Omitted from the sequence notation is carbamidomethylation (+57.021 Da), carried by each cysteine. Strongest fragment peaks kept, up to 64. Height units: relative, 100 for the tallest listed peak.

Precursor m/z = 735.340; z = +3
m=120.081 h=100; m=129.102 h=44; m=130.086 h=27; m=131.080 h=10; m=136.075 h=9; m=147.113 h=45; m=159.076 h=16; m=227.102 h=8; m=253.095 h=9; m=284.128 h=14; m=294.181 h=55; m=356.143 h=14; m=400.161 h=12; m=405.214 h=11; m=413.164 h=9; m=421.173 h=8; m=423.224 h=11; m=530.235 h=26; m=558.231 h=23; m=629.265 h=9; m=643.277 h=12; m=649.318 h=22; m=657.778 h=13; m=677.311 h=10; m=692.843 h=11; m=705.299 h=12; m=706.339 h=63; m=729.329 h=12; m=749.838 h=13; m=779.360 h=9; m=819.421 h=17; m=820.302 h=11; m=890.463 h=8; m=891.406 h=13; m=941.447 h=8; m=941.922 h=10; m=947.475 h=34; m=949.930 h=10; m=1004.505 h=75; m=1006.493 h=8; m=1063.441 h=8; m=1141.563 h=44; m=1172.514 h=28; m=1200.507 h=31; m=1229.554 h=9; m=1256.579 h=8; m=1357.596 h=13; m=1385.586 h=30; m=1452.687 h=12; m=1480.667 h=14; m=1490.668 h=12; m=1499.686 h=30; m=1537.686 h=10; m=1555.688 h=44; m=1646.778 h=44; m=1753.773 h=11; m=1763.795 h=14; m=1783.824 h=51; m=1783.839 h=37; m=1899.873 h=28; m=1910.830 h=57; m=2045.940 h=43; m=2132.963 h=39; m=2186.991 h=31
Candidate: ASFN(deam)HFDKDHGGALGPEEFK (firm)
Chemical formula: C99H138N26O32
Calculated monoisotopic mass: 2202.9970 Da
Matched intensity: 80%
Backbone bonds with an ion: 18 of 19
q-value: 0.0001
Protein: Alpha-actinin-4 (ACTN4, O43707)
Taxon: Homo sapiens
Identified fragments: Imm-F (120.081), y10 (1004.505), y6 (706.339), b18 (1910.830), y2 (294.181), y1 (147.113), y1-H2O (129.102), y11 (1141.563), b15 (1555.688), y15 (1646.778), y18 (2045.940), y19 (2132.963), y16 (1783.839), y9 (947.475), b10 (1200.507), b13 (1385.586), a10 (1172.514), y1-NH3 (130.086), a5 (530.235), b5 (558.231), y5 (649.318), y7 (819.421), b2 (159.076), internal PEE (356.143), b14-H2O (1480.667), a13 (1357.596), b14²⁺ (749.838), b12²⁺ (657.778), precursor-H2O³⁺ (729.329), b6 (705.299), internal FN(deam)H (400.161), y3-H2O (405.214), y3 (423.224), y13²⁺ (692.843), a2 (131.080), y17²⁺ (949.930), b15-H2O (1537.686), internal N(deam)H (253.095), b11²⁺ (629.265), internal GPEE (413.164), b4 (421.173), b9 (1063.441), internal PE (227.102), y8 (890.463), y12 (1256.579)

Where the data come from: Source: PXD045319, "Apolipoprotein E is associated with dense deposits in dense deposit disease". Sample from Homo sapiens. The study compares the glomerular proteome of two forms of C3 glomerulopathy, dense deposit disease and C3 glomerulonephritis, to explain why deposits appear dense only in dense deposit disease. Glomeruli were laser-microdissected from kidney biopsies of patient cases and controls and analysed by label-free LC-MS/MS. Conditions of this sample: material: laser-microdissected glomeruli (FFPE kidney biopsy). Digest: trypsin.